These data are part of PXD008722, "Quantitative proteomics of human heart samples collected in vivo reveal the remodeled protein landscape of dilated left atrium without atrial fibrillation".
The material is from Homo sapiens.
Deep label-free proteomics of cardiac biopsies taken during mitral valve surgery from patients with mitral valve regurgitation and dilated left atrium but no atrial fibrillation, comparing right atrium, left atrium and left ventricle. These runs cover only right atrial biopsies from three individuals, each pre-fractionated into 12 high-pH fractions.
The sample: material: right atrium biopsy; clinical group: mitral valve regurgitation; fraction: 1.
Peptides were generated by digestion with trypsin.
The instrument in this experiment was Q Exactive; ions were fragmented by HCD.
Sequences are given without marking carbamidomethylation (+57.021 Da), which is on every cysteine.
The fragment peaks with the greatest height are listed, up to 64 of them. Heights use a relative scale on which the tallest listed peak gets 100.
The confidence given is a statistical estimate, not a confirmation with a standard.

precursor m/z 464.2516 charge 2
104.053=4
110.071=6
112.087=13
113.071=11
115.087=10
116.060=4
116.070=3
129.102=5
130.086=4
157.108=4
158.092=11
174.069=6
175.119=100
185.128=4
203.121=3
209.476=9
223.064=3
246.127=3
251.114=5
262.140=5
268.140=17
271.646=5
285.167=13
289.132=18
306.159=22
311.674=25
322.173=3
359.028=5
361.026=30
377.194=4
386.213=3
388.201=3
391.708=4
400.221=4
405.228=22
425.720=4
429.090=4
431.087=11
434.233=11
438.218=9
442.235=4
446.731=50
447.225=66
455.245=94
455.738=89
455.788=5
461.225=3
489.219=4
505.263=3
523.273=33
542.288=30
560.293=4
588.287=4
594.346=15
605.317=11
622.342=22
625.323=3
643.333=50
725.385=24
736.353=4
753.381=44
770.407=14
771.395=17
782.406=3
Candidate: QRTHVMR (confident)
Calculated monoisotopic mass: 926.4869 Da | Mass error: +1.9 ppm | Explained intensity: 69% | Taxon: Homo sapiens
Fragment ions: imm(M) = 104.053 | imm(H) = 110.071 | imm(R-NH3) = 112.087 | y1-H2O = 157.108 | y1-NH3 = 158.092 | y1 = 175.119 | b4++ = 262.140 | b2-NH3 = 268.140 | y4++ = 271.646 | b2 = 285.167 | y2-NH3 = 289.132 | y2 = 306.159 | b5++ = 311.674 | y5++ = 322.173 | b6++ = 377.194 | b3 = 386.213 | y3-NH3 = 388.201 | y6-NH3++ = 391.708 | y6++ = 400.221 | y3 = 405.228 | p-H2O++ = 455.245 | p-NH3++ = 455.738 | b4-H2O = 505.263 | b4 = 523.273 | y4 = 542.288 | a5 = 594.346 | b5-NH3 = 605.317 | b5 = 622.342 | y5-H2O = 625.323 | y5 = 643.333 | a6 = 725.385 | b6-NH3 = 736.353 | b6 = 753.381 | y6-NH3 = 782.406